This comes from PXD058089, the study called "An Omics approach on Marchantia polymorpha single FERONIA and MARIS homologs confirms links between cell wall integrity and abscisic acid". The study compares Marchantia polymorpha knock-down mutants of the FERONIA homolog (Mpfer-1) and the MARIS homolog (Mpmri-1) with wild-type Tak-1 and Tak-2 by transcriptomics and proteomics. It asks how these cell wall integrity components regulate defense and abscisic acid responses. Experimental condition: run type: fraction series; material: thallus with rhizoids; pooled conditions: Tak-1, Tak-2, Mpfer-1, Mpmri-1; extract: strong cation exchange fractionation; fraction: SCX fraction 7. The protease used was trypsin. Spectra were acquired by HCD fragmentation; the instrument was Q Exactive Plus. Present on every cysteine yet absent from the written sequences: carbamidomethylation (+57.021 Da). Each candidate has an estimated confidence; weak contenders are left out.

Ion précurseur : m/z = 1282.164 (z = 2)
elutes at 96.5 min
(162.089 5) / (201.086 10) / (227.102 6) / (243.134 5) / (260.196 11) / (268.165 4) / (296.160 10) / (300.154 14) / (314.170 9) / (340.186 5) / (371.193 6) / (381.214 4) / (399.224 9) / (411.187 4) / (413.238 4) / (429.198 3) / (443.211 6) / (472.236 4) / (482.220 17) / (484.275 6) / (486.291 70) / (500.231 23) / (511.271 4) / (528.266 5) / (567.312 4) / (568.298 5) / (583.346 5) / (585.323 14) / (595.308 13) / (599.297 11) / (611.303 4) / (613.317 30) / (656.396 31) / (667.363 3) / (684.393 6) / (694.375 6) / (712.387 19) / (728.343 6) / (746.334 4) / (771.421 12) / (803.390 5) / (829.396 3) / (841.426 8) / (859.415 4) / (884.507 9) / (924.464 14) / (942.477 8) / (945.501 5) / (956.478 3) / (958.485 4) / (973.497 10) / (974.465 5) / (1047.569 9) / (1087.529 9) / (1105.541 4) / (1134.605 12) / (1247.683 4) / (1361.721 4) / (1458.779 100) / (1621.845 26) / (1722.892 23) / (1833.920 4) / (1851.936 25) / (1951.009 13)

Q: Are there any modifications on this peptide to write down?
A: No modifications to list.

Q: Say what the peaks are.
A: 260.196: y2 | 486.291: y4 | 656.396: y6 | 771.421: y7 | 884.507: y8 | 1047.569: y9 | 1134.605: y10 | 1247.683: y11 | 1361.721: y12 | 1458.779: y13 | 1621.845: y14 | 1722.892: y15 | 1851.936: y16 | 1951.009: y17 | 201.086: b2 | 314.170: b3 | 443.211: b4 | 500.231: b5 | 613.317: b6 | 712.387: b7 | 841.426: b8 | 942.477: b9 | 1105.541: b10 | 1833.920: y16-H2O | 296.160: b3-H2O | 482.220: b5-H2O | 595.308: b6-H2O | 694.375: b7-H2O | 924.464: b9-H2O | 1087.529: b10-H2O | 472.236: a5 | 585.323: a6 | 684.393: a7 | 227.102: int PE | 243.134: int IE | 268.165: int GLP | 300.154: int IEG | 340.186: int LPE | 371.193: int AIEG | 399.224: int EGLV | 413.238: int IEGL

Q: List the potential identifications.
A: EAIEGLVETYPNLSYLDGLPEIK
Posterior probability: 99%

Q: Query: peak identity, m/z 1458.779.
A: m/z 1458.779 is y13: the last 13 residues (PNLSYLDGLPEIK), charge 1+.

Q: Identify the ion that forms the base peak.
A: m/z 1458.779 is labelled y13, which refers to the last 13 residues (PNLSYLDGLPEIK), charge 1+.